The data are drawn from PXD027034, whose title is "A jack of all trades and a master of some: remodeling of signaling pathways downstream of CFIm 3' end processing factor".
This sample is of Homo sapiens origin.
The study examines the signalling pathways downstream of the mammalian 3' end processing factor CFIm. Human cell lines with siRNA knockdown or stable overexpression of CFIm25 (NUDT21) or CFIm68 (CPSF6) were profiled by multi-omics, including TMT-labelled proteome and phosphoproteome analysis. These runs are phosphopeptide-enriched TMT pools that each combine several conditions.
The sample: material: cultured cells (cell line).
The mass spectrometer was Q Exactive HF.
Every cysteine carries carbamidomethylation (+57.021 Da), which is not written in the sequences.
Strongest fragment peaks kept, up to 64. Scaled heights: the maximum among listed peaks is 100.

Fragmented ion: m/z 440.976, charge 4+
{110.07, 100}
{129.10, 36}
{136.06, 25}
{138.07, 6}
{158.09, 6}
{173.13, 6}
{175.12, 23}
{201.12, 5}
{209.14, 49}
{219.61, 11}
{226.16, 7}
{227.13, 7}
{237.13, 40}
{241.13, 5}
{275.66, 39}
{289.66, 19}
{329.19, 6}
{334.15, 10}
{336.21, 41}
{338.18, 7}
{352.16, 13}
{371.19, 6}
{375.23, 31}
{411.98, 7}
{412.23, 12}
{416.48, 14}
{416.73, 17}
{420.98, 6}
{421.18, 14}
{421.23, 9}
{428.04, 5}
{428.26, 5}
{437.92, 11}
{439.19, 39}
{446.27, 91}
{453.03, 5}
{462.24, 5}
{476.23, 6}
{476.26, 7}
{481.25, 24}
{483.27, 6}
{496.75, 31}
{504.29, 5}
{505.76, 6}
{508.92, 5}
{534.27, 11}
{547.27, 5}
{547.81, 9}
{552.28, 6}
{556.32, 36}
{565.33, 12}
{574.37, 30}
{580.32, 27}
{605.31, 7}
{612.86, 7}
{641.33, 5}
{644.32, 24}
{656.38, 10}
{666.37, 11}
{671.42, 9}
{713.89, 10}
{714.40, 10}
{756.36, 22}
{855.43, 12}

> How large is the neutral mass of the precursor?
1759.875 Da, obtained as 4 × (m/z − 1.00728).

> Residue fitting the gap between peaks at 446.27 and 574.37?
The residue matching the gap of 128.10 is lysine (K), residue mass 128.09.

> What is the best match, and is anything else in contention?
HVDSLSQRS(+79.97)PKASLR - probable or HVDSLS(+79.97)QRSPKASLR - unlikely

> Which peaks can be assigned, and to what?
imm H 110.07; y1-NH3 158.09; SL-CO internal 173.13; y1 175.12; SL internal 201.12; a2 209.14; PK internal 226.16; b2 237.13; b3-H2O 334.15; y6²⁺ 336.21; b3 352.16; y3 375.23; precursor-H3PO4⁴⁺ 416.48; precursor-H3PO4⁴⁺ iso1 416.73; b4-H2O 421.18; y4-H2O 428.26; b4 439.19; y4 446.27; b8²⁺ 462.24; b9-H3PO4²⁺ 496.75; y13³⁺ 508.92; b5-H2O 534.27; b5 552.28; y10-H3PO4²⁺ 556.32; y5 574.37; y10²⁺ 605.31; y11-H3PO4²⁺ 612.86; y12-H3PO4²⁺ 656.38; y6 671.42; y13-H3PO4²⁺ 713.89; y13-H3PO4²⁺ iso1 714.40

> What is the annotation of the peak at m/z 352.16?
The m/z 352.16 peak is b3, meaning the first 3 residues (HVD), charge 1+.

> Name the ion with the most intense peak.
That's imm H at m/z 110.07, in other words the immonium ion of histidine.